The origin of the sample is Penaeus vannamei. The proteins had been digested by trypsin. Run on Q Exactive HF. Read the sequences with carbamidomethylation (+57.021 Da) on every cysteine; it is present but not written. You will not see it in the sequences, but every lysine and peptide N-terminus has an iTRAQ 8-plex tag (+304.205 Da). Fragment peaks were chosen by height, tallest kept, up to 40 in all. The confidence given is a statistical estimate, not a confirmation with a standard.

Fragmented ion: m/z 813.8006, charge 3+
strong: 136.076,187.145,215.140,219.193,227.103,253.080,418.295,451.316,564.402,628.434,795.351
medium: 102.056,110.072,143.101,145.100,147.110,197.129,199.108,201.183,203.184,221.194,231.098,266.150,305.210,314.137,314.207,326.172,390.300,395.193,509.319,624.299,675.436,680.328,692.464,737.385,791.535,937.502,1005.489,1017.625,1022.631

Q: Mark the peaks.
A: 418.30 is b1; 628.43 is b3; 451.32 is y1; 564.40 is y2; 395.19 is internal-PPAE; 305.21 is tag ion; 1017.63 is y6; 692.46 is y3; 509.32 is y6(2+); 675.44 is y3-NH3; 326.17 is internal-PEV; 791.54 is y4; 1022.63 is b7; 266.15 is internal-PPA; 390.30 is a1; 102.06 is imm E

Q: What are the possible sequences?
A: IPLPPAELGDDPEVQLK
ID confidence: high

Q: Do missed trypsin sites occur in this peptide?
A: No, none.